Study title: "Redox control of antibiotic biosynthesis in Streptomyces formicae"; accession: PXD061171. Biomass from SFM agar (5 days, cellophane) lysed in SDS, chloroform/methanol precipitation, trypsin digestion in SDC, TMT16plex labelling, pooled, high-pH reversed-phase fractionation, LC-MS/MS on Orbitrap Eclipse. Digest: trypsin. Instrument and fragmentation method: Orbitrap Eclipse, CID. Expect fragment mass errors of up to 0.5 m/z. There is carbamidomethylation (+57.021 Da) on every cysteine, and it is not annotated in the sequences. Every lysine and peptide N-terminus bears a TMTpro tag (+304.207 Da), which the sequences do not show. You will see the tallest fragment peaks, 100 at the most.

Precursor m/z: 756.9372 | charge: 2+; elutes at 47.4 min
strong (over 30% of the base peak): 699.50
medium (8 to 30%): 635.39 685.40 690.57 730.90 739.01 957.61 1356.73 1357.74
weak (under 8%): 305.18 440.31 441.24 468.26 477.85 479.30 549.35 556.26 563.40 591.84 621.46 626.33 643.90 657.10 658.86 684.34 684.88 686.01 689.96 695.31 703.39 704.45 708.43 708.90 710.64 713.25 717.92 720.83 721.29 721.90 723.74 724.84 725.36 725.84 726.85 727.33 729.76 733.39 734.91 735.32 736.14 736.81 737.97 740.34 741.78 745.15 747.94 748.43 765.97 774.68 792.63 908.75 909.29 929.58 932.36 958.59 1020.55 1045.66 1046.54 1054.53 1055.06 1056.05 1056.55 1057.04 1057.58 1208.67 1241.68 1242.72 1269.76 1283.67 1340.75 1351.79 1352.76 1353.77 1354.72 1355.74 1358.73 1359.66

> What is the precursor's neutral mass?
1511.860 Da, found by subtracting 1.00728 from the m/z and multiplying the difference by 2.

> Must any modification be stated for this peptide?
No modification to report.

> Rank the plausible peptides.
YGKPAGSQP
Posterior probability: 99%

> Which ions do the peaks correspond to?
441.24 (y5-H2O), 468.26 (b1), 556.26 (y6), 635.39 (b7++), 690.57 (b8-H2O++), 699.50 (b8++), 747.94 (p-H2O++), 957.61 (b3), 958.59 (b3 iso1), 1045.66 (y8), 1046.54 (y8 iso1)

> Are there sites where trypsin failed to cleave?
None present.

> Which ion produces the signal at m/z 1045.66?
You are looking at y8 at m/z 1045.66, which corresponds to the last 8 residues (GKPAGSQP), charge 1+.

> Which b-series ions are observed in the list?
b1, b3, b7 and b8.